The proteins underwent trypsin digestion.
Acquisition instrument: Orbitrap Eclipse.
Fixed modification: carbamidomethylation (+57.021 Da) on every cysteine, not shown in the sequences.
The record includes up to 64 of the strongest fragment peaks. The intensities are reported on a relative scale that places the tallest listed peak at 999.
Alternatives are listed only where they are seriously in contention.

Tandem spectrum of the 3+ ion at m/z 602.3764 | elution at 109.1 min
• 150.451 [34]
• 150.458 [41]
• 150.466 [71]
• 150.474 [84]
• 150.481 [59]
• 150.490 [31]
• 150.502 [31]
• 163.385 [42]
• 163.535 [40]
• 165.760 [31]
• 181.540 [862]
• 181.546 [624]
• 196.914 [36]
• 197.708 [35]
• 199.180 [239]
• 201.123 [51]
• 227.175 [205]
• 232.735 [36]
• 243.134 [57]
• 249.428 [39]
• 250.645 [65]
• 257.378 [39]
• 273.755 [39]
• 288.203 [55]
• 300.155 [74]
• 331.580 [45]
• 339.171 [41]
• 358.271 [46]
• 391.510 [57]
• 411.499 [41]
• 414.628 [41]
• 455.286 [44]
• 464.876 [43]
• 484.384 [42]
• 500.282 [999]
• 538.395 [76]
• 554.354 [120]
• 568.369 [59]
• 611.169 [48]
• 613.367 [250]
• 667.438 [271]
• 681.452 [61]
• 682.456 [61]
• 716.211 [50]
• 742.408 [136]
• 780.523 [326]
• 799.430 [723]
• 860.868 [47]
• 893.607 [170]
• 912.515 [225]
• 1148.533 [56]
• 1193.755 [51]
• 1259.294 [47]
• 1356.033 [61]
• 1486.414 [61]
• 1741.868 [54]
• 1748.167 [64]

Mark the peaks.
m/z 199.18: a2
m/z 227.18: b2
m/z 243.13: internal EL
m/z 250.65: y4^2
m/z 288.20: y2
m/z 300.16: internal LGE
m/z 455.29: internal VELL
m/z 500.28: y4
m/z 538.40: b5
m/z 613.37: y5
m/z 667.44: b6
m/z 742.41: y6
m/z 780.52: b7
m/z 799.43: y7
m/z 893.61: b8
m/z 912.52: y8

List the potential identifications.
LLIVVELLLGEIPDRL - 0.99

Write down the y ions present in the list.
y2, y4, y5, y6, y7 and y8.